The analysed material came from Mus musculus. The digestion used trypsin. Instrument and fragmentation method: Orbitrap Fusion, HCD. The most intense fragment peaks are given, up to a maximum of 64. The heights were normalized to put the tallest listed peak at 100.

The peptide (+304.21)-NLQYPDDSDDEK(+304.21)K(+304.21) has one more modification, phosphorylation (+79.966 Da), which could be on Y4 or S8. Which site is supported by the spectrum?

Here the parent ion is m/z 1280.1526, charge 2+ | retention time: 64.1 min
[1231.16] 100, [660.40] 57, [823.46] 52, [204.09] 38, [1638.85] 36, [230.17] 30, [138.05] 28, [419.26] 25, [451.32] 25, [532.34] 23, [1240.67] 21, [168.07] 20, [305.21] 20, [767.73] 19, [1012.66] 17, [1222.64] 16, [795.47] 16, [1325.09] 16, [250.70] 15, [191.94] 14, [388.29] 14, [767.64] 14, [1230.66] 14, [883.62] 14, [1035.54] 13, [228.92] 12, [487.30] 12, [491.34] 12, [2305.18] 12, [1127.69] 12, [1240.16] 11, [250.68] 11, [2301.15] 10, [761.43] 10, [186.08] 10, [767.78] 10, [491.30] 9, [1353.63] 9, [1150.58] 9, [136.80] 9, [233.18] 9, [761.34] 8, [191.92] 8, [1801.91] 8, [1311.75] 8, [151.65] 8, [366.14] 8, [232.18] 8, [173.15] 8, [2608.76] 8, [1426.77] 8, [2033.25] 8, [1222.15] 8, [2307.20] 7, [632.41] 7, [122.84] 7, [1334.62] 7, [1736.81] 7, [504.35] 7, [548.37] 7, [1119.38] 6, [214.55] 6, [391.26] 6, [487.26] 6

Judged by b4 at 823.46, b6 at 1035.54 and b7 at 1150.58, the fit is to S8 and not to Y4. The modification is placed on S8, which gives (+304.21)-NLQYPDDS(+79.97)DDEK(+304.21)K(+304.21).

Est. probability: 99%
Fragment ions:
- intact tag, 305.21
- a1, 391.26
- b1, 419.26
- y1, 451.32
- a2, 504.35
- b2, 532.34
- a3, 632.41
- b3, 660.40
- a4, 795.47
- b4, 823.46
- y2, 883.62
- y3, 1012.66
- b6, 1035.54
- y4, 1127.69
- b7, 1150.58
- p-H3PO4++, 1231.16
- y6-H3PO4, 1311.75
- b9-H3PO4, 1334.62
- y7-H3PO4, 1426.77
- y9-H3PO4, 1638.85
- y9, 1736.81
- y10-H3PO4, 1801.91